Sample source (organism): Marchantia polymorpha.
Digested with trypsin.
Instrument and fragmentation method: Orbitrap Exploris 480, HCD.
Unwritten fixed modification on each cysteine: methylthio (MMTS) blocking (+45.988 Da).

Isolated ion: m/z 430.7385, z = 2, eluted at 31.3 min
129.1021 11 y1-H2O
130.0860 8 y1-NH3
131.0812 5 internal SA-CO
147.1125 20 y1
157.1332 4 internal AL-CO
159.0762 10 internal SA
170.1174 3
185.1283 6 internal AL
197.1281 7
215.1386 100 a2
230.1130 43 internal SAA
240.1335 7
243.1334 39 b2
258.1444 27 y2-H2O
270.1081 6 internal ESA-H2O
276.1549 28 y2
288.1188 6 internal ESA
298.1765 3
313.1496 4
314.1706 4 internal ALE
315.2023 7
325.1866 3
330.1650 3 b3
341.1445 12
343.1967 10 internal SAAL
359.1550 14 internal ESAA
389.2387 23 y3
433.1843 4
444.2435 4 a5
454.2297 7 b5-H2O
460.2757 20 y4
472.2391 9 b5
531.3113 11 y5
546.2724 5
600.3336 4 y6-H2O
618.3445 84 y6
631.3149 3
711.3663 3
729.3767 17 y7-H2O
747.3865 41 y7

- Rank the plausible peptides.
  LESAALEK - 99%